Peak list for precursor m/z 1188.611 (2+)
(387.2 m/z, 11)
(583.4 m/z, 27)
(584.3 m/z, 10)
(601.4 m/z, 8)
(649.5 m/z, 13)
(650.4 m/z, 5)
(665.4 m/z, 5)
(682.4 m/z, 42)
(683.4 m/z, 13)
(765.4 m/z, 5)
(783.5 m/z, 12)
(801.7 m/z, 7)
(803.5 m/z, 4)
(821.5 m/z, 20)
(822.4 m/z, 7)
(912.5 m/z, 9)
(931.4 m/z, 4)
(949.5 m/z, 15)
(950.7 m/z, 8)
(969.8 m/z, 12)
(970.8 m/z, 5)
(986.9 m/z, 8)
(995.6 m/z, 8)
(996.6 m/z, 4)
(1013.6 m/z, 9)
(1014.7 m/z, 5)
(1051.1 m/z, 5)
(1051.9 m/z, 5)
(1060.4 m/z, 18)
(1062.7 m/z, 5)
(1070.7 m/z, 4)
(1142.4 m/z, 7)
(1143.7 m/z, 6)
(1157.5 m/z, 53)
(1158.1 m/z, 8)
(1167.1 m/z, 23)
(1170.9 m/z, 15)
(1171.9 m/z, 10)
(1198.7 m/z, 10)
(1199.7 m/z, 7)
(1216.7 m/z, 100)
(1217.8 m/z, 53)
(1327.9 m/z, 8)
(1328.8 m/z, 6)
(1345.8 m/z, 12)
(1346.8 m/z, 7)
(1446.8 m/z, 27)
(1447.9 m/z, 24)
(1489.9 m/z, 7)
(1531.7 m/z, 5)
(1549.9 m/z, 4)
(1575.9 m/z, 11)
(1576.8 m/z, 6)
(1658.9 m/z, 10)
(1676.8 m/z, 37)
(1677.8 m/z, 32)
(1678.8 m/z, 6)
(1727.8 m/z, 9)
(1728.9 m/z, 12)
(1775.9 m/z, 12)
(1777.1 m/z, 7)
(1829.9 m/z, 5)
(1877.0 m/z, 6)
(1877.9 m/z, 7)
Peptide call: (cam)-TVELTVTETEPGIKGDTATGATK
Est. probability: 0.55
Also possible: none
Measured neutral mass: 2375.207 Da
Fragment annotation: 649.5 [y7] | 821.5 [y9] | 949.5 [y10] | 1062.7 [y11] | 1216.7 [y13] | 1345.8 [y14] | 1446.8 [y15] | 1575.9 [y16] | 1676.8 [y17] | 1775.9 [y18] | 1877.0 [y19] | 995.6 [y20^2+] | 1060.4 [y21^2+] | 387.2 [b3] | 601.4 [b5] | 801.7 [b7] | 803.5 [y9-H2O] | 1198.7 [y13-H2O] | 1658.9 [y17-H2O] | 1051.1 [y21-H2O^2+] | 583.4 [b5-H2O] | 682.4 [b6-H2O] | 783.5 [b7-H2O] | 912.5 [b8-H2O] | 1013.6 [b9-H2O] | 584.3 [b5-H2O iso1] | 650.4 [y7 iso1] | 683.4 [b6-H2O iso1] | 822.4 [y9 iso1] | 950.7 [y10 iso1] | 1014.7 [b9-H2O iso1] | 1217.8 [y13 iso1] | 1346.8 [y14 iso1] | 1447.9 [y15 iso1] | 1576.8 [y16 iso1] | 1677.8 [y17 iso1] | 1877.9 [y19 iso1]

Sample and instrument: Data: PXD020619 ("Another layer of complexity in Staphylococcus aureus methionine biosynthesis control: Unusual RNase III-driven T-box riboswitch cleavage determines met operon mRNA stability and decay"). Species of origin: Staphylococcus aureus subsp. aureus str. Newman. Sample details: strain: Newman; material: cells; medium: chemically defined medium without methionine; treatment: methionine addition after methionine deprivation; dose: 10 mM methionine; time: 60 min after methionine addition; method: Orbitrap Elite, label-free. The digestion used trypsin. Dissociation method: CID. Expect fragment mass errors of up to 0.5 m/z.